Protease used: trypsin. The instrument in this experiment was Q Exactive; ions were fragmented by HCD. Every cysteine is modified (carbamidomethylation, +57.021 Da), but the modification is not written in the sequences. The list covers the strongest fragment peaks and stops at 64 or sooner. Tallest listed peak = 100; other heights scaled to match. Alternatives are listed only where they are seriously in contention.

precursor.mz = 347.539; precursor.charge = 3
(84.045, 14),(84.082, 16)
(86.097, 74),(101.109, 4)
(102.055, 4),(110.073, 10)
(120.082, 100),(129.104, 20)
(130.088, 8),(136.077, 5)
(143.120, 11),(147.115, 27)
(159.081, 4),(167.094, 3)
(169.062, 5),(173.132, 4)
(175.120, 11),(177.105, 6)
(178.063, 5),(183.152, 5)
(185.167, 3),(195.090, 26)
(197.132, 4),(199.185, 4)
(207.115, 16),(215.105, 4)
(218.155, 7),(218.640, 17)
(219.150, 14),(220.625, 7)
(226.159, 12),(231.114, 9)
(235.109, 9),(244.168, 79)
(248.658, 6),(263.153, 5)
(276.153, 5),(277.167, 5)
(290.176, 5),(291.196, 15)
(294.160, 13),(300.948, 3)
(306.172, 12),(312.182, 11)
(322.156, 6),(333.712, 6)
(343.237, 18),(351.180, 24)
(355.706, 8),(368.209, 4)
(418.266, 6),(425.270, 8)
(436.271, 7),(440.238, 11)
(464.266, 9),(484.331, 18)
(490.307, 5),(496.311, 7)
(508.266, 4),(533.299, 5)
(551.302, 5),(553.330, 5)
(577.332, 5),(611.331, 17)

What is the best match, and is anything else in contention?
{"GHVGISFVPK": "99%"}

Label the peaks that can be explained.
Imm-K-NH3 84.082, Imm-L/I 86.097, Imm-K 101.109, Imm-H 110.073, Imm-F 120.082, y1-H2O 129.104, y1-NH3 130.088, y1 147.115, a2 167.094, b2 195.090, int(VP) 197.132, int(SF-CO) 207.115, y2-H2O 226.159, int(SF) 235.109, y2 244.168, b6++ 276.153, b3 294.160, y3 343.237, b4 351.180, a5 436.271, b5 464.266, y4 490.307, b6 551.302

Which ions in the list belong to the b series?
b2, b3, b4, b5 and b6.

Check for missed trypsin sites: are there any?
Missed sites: 0.

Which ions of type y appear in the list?
y1, y2, y3 and y4.